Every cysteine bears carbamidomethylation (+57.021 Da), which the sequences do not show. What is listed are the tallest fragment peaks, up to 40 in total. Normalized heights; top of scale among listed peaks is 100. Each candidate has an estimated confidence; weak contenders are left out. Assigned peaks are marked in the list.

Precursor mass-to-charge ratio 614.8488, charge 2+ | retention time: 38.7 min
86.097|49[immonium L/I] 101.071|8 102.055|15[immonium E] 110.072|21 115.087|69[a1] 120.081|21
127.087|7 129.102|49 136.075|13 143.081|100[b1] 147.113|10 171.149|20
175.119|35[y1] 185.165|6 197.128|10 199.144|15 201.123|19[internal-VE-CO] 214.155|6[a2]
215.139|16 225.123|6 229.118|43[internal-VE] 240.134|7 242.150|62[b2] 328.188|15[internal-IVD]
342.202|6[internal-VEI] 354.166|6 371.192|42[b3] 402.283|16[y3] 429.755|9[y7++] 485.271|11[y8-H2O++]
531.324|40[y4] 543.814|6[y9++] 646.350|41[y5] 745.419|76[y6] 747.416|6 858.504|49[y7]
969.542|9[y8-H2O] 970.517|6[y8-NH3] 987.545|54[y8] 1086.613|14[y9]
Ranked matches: {"(carb)-VVEIVDEKVR": "99%"}
PTMs: carbamylation on the N-terminus | Monoisotopic mass: 1227.6823 Da | Error: +0.6 ppm | Intensity explained: 78% | Bonds covered: 8 of 9 | Protein match: La-related protein 1 (LARP1, Q6PKG0) | Protein positions: 466-475 | Neutral mass: 1227.683 Da

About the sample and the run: The sample originates from Homo sapiens. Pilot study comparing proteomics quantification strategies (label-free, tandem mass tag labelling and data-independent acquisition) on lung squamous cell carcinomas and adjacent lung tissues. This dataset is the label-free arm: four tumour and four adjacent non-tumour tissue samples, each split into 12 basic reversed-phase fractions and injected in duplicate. Recorded for this sample: material: lung tissue; clinical group: lung squamous cell carcinoma tumor; method: label-free LC-MS/MS, Q Exactive, basic reversed-phase fractionation; fraction: bRPLC fraction 06. Proteins were proteolysed with trypsin. Peptides were fragmented with HCD.